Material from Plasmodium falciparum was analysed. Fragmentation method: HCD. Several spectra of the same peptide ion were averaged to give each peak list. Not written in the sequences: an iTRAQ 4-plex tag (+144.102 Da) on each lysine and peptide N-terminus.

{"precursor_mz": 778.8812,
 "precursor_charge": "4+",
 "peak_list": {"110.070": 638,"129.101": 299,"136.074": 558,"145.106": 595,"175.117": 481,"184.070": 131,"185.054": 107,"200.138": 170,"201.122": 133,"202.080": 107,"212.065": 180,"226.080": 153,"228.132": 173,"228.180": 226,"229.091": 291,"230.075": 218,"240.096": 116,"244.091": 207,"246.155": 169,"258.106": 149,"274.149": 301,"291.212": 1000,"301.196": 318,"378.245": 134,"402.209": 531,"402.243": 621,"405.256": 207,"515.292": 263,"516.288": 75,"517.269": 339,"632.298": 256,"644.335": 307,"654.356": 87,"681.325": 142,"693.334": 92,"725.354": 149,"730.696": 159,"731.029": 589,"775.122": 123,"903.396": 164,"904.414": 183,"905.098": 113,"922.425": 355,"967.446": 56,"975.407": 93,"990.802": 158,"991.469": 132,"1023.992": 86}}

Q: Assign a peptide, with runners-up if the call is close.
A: EQIEYDIKGEEENKNNDDDNLR
Est. probability: 0.99

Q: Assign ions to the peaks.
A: 175.117: y1+, 402.243: y3+, 517.269: y4+, 632.298: y5+, 975.407: y8+, 681.325: y10++, 903.396: y14++, 693.334: y15+++, 731.029: y16+++, 274.149: b1+, 402.209: b2+, 515.292: b3+, 644.335: b4+, 922.425: b6+, 654.356: b8++, 904.414: b19+++, 246.155: a1+, 200.138: int. NL-CO, 202.080: int. ND-CO, 226.080: int. EN-H2O, 228.132: int. NL, 229.091: int. NN, 230.075: int. ND, 244.091: int. EN, 516.288: int. ENK, 136.074: imm. Y, 145.106: tag ion

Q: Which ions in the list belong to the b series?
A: b1, b2, b3, b4, b6, b8 and b19.